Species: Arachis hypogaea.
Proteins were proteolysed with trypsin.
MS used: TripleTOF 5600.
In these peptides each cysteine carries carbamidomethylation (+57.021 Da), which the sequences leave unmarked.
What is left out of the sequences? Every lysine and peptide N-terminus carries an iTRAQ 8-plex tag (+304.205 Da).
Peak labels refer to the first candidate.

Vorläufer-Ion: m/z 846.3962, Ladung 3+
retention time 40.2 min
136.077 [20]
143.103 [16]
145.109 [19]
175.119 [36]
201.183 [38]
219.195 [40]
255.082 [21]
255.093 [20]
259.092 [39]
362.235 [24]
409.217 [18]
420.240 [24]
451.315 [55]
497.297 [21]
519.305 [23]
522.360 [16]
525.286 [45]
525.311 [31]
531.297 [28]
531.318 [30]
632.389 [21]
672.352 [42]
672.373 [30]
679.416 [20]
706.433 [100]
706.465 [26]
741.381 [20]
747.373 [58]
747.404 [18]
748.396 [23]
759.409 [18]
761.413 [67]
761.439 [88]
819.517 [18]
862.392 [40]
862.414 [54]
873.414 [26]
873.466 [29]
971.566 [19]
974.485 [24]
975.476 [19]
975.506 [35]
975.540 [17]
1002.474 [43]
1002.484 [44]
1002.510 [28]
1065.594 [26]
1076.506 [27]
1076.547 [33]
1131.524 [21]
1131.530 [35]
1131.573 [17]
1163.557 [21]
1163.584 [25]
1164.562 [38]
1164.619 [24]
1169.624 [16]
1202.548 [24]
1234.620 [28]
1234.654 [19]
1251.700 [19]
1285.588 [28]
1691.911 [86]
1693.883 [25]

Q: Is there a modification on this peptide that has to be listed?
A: None to report.

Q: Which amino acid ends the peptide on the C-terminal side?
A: R, that is, arginine.

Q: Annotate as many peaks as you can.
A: 175.119 [y1+]; 531.297 [y4+]; 747.373 [y6+]; 862.414 [y7+]; 975.476 [y8+]; 1076.547 [y9+]; 1163.557 [y10+]; 1234.620 [y11+]; 362.235 [b1+]; 525.286 [b2+]; 672.373 [b3+]; 759.409 [b4+]; 873.466 [b5+]; 1002.484 [b6+]; 1131.524 [b7+]; 1202.548 [b8+]; 741.381 [b4-H2O+]; 1285.588 [b9-H2O+]; 497.297 [a2+]; 974.485 [a6+]; 136.077 [immonium Y]

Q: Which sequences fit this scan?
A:
#1 GYFSNEEATASTLDSEGWLR | high

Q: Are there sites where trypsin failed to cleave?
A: Missed sites: 0.

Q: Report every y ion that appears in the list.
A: y1, y4, y6, y7, y8, y9, y10 and y11.